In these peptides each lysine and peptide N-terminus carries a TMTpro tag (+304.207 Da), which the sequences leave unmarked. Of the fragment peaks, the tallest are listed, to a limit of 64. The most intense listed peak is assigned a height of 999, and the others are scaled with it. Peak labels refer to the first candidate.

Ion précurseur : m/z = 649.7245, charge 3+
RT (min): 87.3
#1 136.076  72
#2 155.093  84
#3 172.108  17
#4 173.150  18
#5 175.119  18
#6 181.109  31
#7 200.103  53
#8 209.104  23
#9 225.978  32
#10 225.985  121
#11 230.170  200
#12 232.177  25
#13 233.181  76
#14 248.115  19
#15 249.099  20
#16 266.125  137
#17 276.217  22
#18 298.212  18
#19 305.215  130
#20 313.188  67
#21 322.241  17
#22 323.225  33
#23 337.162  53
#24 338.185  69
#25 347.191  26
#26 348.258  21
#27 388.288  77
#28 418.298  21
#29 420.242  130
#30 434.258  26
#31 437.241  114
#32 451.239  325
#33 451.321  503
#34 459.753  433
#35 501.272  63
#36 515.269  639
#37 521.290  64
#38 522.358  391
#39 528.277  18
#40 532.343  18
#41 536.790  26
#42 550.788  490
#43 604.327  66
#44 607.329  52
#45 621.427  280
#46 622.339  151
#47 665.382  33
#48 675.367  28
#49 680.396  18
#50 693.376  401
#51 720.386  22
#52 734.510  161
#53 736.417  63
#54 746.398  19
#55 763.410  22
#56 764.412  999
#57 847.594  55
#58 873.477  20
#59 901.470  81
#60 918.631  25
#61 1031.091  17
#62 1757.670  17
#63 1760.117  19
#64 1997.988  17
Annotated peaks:
451.321,y1+
522.358,y2+
621.427,y3+
734.510,y4+
847.594,y5+
918.631,y6+
420.242,b1+
521.290,b2+
622.339,b3+
693.376,b4+
764.412,b5+
901.470,b6+
451.239,b6++
515.269,b7++
550.788,b8++
607.329,b9++
604.327,b3-H2O+
675.367,b4-H2O+
746.398,b5-H2O+
665.382,a4+
736.417,a5+
873.477,a6+
172.108,QA-CO internal
181.109,AH-CO internal
200.103,QA internal
209.104,AH internal
266.125,HQ internal
298.212,ALL internal
313.188,QAL internal
337.162,AHQ internal
305.215,tag ion
Candidates, best first:
#1 DTTAAHQALLVAK | 99%
Formula: C74[13C]14H149N19[15N]4O25
Monoisotopic mass: 1946.1446 Da
Matched intensity: 75%
Bond coverage: 12 of 12
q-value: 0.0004

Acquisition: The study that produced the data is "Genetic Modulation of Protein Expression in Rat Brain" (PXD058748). The material is from Rattus norvegicus. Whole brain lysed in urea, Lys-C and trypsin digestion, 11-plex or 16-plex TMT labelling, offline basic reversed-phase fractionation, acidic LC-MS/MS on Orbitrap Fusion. Sample conditions: material: whole brain. The proteins underwent trypsin digestion. The peptide ions were fragmented by HCD; the mass spectrometer was Orbitrap Fusion.